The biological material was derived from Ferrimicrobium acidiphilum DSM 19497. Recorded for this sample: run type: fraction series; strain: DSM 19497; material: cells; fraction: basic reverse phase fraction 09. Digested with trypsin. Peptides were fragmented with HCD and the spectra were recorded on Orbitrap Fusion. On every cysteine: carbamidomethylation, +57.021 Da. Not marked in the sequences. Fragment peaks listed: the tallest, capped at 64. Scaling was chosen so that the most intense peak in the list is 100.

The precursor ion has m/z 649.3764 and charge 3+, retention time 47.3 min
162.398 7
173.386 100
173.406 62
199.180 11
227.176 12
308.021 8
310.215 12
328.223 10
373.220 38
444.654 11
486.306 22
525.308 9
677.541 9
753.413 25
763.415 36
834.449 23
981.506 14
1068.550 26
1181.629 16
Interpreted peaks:
y3 +PTR 373.220
y4 +L 486.306
y6 +NY 763.415
y7 +A 834.449
y8 +F 981.506
y9 +S 1068.550
y10 +I 1181.629
y14²⁺ 753.413
b2 +LL 227.176
b3 +T 328.223
b3-H2O 310.215
a2 199.180
int PAGVIS 525.308
Peptide: LLTIPAGVISFANYLPTR 0.99
Calculated mass: 1945.1037 Da
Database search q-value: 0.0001
Organism: Ferrimicrobium acidiphilum